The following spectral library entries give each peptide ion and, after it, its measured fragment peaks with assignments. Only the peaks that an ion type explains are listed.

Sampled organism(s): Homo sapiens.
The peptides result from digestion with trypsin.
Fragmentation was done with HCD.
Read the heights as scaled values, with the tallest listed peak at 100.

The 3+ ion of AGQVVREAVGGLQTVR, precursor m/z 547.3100
101.07, int 64 (a2)
102.06, int 49 (imm E)
129.07, int 16 (b2)
158.09, int 9 (y1-NH3)
175.12, int 55 (y1)
228.13, int 11 (AVG internal)
257.12, int 26 (b3)
357.18, int 10 (EAVG internal)
375.24, int 24 (y3)
486.27, int 9 (y4-NH3)
503.30, int 57 (y4)
593.34, int 10 (y11++)
642.87, int 41 (y12++)
673.40, int 12 (y6)
692.41, int 53 (y13++)
730.42, int 100 (y7)
740.40, int 14 (b7)
756.43, int 12 (y14++)
783.45, int 9 (a8)
811.44, int 38 (b8)
829.49, int 27 (y8)
Confidence: probable, 90%

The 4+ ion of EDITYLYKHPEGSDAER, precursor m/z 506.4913
102.06, int 18 (a1)
110.07, int 23 (imm H)
136.08, int 100 (imm Y)
175.12, int 25 (y1)
227.07, int 13 (b2-H2O)
304.16, int 10 (y2)
375.20, int 27 (y3)
378.20, int 6 (ITY internal)
430.69, int 17 (y8++)
441.20, int 10 (b4-H2O)
490.22, int 15 (y4)
499.22, int 19 (y9++)
634.28, int 27 (y6)
644.80, int 11 (y11++)
701.34, int 19 (y12++)
763.32, int 17 (y7)
782.87, int 6 (y13++)
842.36, int 7 (y8-H2O)
860.37, int 76 (y8)
997.43, int 22 (y9)
Confidence: confident, 99%